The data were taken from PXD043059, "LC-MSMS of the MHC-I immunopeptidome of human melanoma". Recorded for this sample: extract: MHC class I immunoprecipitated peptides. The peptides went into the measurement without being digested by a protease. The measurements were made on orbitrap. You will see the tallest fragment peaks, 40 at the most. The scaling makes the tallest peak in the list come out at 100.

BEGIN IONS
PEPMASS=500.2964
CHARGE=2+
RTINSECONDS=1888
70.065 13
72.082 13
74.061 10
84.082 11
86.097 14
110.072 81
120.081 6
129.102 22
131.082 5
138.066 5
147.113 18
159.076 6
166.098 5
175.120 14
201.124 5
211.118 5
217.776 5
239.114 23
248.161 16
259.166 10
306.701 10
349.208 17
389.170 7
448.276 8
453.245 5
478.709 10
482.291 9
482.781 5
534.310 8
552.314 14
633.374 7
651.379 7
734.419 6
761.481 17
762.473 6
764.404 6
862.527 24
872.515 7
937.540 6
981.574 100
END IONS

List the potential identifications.
HTTLVVTTK
Confidence in the match: 0.99
Not ruled out: nothing close

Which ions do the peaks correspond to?
147.113 y1
248.161 y2
349.208 y3
448.276 y4
761.481 y7
862.527 y8
239.114 b2
453.245 b4
552.314 b5
651.379 b6
129.102 y1-18
633.374 b6-18
734.419 b7-18
211.118 a2
201.124 VT internal
72.082 immonium V
74.061 immonium T
84.082 immonium K-17
86.097 immonium L/I
110.072 immonium H

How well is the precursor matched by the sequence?
+2.2 ppm, based on a calculated m/z of 500.2953.

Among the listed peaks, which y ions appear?
y1, y2, y3, y4, y7 and y8.

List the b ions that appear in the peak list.
b2, b4, b5 and b6.